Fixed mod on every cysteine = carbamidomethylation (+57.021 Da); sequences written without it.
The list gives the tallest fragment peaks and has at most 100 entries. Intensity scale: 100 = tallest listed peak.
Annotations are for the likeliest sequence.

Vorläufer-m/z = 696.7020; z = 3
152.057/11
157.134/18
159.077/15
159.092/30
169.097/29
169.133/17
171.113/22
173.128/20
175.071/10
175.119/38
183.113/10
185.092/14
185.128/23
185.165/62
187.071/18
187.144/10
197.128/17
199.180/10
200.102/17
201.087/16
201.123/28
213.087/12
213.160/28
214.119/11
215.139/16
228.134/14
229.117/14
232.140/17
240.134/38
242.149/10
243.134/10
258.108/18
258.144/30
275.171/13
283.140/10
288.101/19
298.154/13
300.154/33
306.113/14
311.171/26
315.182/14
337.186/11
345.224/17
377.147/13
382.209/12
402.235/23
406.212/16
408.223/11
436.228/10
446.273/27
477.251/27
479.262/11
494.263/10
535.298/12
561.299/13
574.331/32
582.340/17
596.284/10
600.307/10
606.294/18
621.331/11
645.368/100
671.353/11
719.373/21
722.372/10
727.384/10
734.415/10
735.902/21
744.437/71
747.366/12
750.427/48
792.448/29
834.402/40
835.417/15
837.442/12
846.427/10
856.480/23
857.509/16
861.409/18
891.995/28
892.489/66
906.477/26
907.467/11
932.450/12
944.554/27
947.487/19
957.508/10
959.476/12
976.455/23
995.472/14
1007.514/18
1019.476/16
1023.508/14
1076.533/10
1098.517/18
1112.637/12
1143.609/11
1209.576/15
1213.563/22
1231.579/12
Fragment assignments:
175.119: y1 +R
232.140: y2 +G
345.224: y3 +I
446.273: y4 +T
574.331: y5 +Q
645.368: y6 +A
744.437: y7 +V
857.509: y8 +I
944.554: y9 +S
1112.637: y11 +PA
735.902: y14++ +SRD
792.448: y15++ +I
856.480: y16++ +Q
891.995: y17++ +A
175.071: b2 +SS
306.113: b3 +M
377.147: b4 +A
976.455: b9
1231.579: b12 +PAS
722.372: b14++ +IV
727.384: y14-NH3++
288.101: b3-H2O
1213.563: b12-H2O
Candidate: SSMAQISRDPASIVAQTIGR (confidence 99%)
Modifications: none
Chemical formula: C86H150N28O30S
Monoisotopic mass: 2087.0793 Da
Error: +2.3 ppm
Share of listed intensity explained: 30%
Species: Ruegeria pomeroyi
Measured neutral mass: 2087.084 Da
Stretches of unproven order: S7-D9, P10-A11

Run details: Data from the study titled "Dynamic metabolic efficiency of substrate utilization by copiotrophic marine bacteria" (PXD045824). Species listed for the study: Alteromonas macleodii and Ruegeria pomeroyi DSS-3. The sample: strain: DSS-3; material: cells; medium: glucose + acetate. Protease used: trypsin. Instrument for these spectra: Orbitrap Fusion.